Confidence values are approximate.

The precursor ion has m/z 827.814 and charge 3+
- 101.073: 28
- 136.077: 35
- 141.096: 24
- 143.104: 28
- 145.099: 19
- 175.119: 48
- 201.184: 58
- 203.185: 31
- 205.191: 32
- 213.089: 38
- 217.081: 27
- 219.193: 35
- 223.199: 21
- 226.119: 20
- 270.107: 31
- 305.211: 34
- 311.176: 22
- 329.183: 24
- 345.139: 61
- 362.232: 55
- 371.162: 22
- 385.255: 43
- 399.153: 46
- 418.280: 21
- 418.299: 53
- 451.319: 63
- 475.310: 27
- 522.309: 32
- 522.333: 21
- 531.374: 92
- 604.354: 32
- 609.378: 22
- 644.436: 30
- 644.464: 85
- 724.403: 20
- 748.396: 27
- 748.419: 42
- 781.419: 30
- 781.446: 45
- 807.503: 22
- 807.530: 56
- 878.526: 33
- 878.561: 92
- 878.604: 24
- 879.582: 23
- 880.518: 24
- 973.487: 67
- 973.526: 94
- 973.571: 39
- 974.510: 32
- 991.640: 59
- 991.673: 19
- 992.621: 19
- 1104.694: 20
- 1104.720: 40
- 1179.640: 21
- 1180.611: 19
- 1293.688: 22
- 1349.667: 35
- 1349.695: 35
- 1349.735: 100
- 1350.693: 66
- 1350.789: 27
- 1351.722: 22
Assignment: [iTRAQ8plex]-LLIYAILPDGEVVGDSAK[iTRAQ8plex]
Probability correct: 0.99
Modifications: an iTRAQ 8-plex tag on the N-terminus and an iTRAQ 8-plex tag on K18
Chemical formula: C100[13C]14H189N25[15N]2O33
Monoisotopic mass: 2480.4352 Da
Share of listed intensity explained: 33%
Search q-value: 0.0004
Neutral mass: 2480.420 Da
Fragment assignments:
136.077,imm. Y
270.107,int PDG
305.211,tag ion
399.153,int PDGE
418.299,b1+
451.319,y1+
531.374,b2+
609.378,y3+
644.464,b3+
724.403,y4+
781.446,y5+
807.530,b4+
878.561,b5+
880.518,y6+
991.640,b6+
1104.720,b7+

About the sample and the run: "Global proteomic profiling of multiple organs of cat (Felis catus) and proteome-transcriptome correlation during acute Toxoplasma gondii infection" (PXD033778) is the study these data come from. Source species: Felis catus. Cleavage enzyme: trypsin. Tandem mass spectra were obtained on TripleTOF 5600.